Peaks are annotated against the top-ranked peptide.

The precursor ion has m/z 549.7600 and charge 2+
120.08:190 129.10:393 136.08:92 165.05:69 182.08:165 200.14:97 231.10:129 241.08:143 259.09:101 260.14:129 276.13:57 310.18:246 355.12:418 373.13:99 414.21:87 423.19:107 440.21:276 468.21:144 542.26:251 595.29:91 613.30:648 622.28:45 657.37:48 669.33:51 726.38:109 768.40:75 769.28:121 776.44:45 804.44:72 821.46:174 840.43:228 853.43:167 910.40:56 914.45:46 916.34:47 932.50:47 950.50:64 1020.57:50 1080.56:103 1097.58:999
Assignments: {"136.08": "immonium Y", "182.08": "y1+", "231.10": "a2+", "241.08": "b2-H2O+", "259.09": "b2+", "260.14": "internal-MK", "310.18": "y2+", "355.12": "b3-H2O+", "373.13": "b3+", "468.21": "b4-H2O+", "542.26": "y4+", "595.29": "y5-H2O+", "613.30": "y5+", "726.38": "y6+", "840.43": "y7+"}
First choice: EENIATMKY (0.99)
PTMs: none; Chemical formula: C47H75N11O17S; Theoretical neutral mass: 1097.5063 Da; Precursor error: -0.8 ppm; Explained intensity: 46%; Precursor neutral mass: 1097.505 Da

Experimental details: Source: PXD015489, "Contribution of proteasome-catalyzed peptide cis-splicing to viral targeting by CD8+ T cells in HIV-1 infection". The origin of the sample is Homo sapiens. Sample details: strain: C8166; material: T cell line cells; treatment: uninfected; extract: HLA class I-bound peptides (W6/32 immunoprecipitation). No protease was added before measurement. Acquisition instrument: Orbitrap Fusion Lumos.